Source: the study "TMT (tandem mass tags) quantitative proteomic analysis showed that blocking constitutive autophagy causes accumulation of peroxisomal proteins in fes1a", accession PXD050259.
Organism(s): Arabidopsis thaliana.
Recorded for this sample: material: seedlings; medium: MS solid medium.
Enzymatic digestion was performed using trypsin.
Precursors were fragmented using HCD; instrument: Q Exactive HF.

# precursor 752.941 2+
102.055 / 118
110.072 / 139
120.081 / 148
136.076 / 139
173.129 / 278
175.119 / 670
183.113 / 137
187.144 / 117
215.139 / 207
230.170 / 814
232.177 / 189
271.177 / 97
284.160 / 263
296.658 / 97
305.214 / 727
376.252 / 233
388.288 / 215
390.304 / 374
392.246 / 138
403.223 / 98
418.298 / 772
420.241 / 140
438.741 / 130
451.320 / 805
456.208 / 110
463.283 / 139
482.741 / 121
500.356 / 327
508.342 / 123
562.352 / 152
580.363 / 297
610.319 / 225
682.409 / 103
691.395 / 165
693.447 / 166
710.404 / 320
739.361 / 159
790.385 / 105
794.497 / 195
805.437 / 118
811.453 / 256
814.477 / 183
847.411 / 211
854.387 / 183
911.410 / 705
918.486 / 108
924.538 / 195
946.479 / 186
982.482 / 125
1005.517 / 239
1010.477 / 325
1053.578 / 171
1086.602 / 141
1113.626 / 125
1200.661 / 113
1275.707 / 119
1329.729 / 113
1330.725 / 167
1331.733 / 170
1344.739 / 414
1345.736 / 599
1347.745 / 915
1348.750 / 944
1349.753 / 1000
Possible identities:
* [+304.2071]-SGLENAEVLIR [0.90]
Matched intensity: 17%
Backbone bonds with an ion: 6 of 10
Neutral mass: 1503.867 Da
Marked peaks: 102.06 -> imm(E); 175.12 -> y1; 271.18 -> y2-NH3; 305.21 -> tag ion; 392.25 -> b1; 500.36 -> y4; 562.35 -> b3; 691.40 -> b4; 805.44 -> b5; 814.48 -> y7; 1005.52 -> b7; 1113.63 -> y10
Probably co-isolated: [+304.2071]-LYETLEK[+304.2071], charge 2, m/z 752.45; its peaks: 451.32 -> y1; 580.36 -> y2; 693.45 -> y3; 710.40 -> b3; 794.50 -> y4; 811.45 -> b4; 924.54 -> b5; 1053.58 -> b6; 1086.60 -> y6